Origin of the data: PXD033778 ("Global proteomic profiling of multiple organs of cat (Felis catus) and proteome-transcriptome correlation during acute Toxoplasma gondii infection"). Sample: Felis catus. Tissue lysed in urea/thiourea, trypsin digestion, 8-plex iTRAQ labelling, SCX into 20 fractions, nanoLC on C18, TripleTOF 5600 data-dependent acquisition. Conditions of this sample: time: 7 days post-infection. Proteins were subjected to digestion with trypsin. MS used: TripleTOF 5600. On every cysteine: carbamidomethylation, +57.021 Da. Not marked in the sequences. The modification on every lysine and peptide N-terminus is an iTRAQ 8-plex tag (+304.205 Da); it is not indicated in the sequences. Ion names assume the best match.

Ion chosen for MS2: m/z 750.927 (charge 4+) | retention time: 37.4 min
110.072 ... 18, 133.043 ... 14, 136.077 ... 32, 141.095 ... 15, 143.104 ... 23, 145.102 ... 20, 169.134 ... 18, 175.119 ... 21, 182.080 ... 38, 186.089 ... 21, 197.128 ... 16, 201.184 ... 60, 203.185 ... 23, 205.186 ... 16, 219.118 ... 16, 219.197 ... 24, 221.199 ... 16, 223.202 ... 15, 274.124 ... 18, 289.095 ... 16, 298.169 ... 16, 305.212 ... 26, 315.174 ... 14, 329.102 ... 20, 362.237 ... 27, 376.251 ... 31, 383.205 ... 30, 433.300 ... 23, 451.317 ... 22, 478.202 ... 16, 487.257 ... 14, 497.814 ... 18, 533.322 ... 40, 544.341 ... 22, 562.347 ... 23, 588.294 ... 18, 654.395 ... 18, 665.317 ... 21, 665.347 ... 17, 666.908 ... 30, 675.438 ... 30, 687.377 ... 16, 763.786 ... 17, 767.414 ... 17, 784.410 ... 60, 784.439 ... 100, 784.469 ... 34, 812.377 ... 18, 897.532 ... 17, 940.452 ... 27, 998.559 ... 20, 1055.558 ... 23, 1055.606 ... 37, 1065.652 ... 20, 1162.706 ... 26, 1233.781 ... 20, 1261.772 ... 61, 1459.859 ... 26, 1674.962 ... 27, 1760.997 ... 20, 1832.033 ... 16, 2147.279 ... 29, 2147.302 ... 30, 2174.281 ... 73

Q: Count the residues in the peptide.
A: Residue count: 23.

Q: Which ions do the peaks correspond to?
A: 175.119 [y(1) +R] | 487.257 [y(4) +SPQ] | 687.377 [y(6) +VT] | 784.439 [y(7) +P] | 998.559 [y(9) +TL] | 497.814 [b(3)(2+) +KQE] | 1065.652 [b(4) +A] | 533.322 [b(4)(2+)] | 1162.706 [b(5) +P] | 1261.772 [b(6) +V] | 666.908 [b(7)(2+) +A] | 1674.962 [b(10) +QVD] | 383.205 [y(3)-NH3] | 767.414 [y(7)-NH3] | 1233.781 [a(6)] | 305.212 [whole tag]

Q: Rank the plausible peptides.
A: KQEAPVAQVDSALGTLPVTSPQR (confidence 99%)

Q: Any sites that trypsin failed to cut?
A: Yes, 1; the enzyme did not cut after K1.

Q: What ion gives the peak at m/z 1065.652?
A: It is b(4) at m/z 1065.652: the first 4 residues (KQEA), charge 1+.